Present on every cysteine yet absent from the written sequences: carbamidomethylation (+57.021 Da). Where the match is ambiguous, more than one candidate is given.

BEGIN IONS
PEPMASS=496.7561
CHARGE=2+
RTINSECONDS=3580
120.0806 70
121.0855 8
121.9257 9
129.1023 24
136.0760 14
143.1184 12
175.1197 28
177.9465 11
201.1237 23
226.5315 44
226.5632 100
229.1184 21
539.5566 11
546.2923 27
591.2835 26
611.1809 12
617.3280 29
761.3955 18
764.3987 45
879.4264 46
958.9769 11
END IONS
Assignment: IDFAELER
Reliability: 0.99
Other candidates: none in contention
Mods: none
Monoisotopic mass: 991.4975 Da
Precursor error: +0.2 ppm
Share of listed intensity explained: 50%
Backbone bonds with an ion: 5 of 7
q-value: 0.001
Residues the ladder does not order: E5-E7
Peak annotations: imm F at 120.0806, imm F M+1 at 121.0855, y1 at 175.1197, a2 at 201.1237, b2 at 229.1184, y4 at 546.2923, y5 at 617.3280, y6 at 764.3987, y7 at 879.4264

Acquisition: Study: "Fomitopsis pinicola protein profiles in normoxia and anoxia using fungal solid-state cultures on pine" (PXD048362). Sample source (organism): Fomitopsis pinicola. Proteins were proteolysed with trypsin. Recorded on Orbitrap Exploris 480.